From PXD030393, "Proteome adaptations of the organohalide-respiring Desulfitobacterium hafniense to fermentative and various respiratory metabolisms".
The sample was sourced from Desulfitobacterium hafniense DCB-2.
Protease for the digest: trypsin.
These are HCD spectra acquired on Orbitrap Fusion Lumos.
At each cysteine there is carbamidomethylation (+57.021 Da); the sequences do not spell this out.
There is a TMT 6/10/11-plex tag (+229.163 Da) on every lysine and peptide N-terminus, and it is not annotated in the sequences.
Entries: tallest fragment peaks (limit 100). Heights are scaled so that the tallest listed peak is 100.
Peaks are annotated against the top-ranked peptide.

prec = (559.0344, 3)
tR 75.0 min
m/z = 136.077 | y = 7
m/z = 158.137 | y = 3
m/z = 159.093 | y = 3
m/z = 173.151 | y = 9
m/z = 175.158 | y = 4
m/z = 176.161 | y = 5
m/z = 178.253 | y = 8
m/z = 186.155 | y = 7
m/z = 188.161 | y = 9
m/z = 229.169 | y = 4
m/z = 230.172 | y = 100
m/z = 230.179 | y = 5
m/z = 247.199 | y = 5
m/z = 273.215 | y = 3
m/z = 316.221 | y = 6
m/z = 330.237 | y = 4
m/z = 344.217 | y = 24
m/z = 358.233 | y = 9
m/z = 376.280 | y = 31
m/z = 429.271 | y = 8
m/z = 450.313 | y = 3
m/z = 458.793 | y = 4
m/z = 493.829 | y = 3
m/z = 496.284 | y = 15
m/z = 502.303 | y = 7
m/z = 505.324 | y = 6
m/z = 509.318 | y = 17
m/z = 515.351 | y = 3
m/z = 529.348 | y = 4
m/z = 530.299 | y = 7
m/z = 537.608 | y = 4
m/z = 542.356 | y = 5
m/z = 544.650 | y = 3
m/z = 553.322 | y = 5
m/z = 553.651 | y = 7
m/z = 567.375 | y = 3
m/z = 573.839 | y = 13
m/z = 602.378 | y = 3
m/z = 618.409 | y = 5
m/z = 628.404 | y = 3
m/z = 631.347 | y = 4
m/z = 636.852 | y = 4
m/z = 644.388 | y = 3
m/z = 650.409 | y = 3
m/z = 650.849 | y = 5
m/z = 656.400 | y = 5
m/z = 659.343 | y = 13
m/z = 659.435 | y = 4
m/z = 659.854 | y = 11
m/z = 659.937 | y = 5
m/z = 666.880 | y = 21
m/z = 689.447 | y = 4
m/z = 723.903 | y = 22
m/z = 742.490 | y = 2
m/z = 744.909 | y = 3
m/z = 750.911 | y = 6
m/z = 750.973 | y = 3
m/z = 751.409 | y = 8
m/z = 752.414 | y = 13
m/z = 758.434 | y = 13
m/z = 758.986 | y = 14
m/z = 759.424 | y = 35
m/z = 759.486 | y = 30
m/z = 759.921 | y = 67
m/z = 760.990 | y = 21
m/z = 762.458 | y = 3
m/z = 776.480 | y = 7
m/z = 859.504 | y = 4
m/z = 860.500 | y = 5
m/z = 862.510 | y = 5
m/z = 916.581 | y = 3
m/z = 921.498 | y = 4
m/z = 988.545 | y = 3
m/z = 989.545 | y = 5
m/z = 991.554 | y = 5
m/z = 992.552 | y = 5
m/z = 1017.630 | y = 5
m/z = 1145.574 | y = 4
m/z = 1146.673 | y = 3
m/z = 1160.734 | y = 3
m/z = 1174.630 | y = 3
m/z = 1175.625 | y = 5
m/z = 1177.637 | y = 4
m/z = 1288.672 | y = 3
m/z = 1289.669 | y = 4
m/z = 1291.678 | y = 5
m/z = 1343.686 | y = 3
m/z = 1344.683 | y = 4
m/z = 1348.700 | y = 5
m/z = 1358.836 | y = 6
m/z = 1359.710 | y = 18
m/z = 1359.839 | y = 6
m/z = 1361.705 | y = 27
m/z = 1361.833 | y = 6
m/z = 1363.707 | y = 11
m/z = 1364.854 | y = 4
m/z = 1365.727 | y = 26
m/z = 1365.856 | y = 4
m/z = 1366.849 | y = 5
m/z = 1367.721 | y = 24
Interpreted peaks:
- 376.280: y1
- 505.324: y2
- 618.409: y3
- 689.447: y4
- 776.480: y5
- 567.375: y6++
- 659.435: y8++
- 358.233: b1
- 429.271: b2
- 542.356: b3
- 450.313: b4++
- 493.829: b5++
- 529.348: b6++
- 650.409: b8++
- 330.237: a1
- 230.172: tag ion
- 659.937: y8++ M+1
Matches:
* QALKSALEK, probable
Modified residues: only the fixed ones | Elemental formula: C67[13C]12H138N15[15N]3O20 | Intensity explained: 22% | Backbone bonds with an ion: 8 of 8 | Protein: Elongation factor G (Dhaf_2972, B8FYS2) | Location: 242-250 | Organism: Desulfitobacterium hafniense | Neutral mass: 1674.081 Da | Stretches of unproven order: none